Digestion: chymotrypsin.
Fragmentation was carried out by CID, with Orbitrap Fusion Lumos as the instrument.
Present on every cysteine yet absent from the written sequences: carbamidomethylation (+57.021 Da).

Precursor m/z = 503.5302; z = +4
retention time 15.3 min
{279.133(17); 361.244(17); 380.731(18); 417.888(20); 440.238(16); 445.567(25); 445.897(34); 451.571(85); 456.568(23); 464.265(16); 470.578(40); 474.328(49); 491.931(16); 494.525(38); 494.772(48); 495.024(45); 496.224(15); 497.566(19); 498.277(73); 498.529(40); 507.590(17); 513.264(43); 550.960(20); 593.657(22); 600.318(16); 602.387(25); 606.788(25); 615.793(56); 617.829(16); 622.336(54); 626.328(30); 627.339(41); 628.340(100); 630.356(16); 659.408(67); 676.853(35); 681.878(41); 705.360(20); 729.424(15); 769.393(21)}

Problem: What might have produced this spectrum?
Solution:
#1 KHLKPKM(+15.99)ENETGQIKTL [high, 98%]

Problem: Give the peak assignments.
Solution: y3 +KTL = 361.244 | y4 +I = 474.328 | y5 +Q = 602.387 | y6 +G = 659.408 | y7 2+ +T = 380.731 | y16 3+ = 628.340 | b10 2+ = 626.328 | b10 3+ = 417.888 | b11 2+ +T = 676.853 | b11 3+ = 451.571 | b12 2+ +G = 705.360 | b12 3+ = 470.578 | b13 2+ +Q = 769.393 | b13 3+ = 513.264 | b14 3+ +I = 550.960 | b15 3+ +K = 593.657 | b16 3+ +T = 627.339

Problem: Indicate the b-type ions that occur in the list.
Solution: b10, b11, b12, b13, b14, b15 and b16.

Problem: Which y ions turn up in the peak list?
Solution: y3, y4, y5, y6, y7 and y16.

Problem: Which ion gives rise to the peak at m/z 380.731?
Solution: You are looking at y7 2+ at m/z 380.731, which corresponds to the last 7 residues (TGQIKTL), charge 2+.

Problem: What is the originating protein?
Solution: KOW domain-containing protein (CHLRE_16g652550v5, A8J9D9), residues 110 to 126.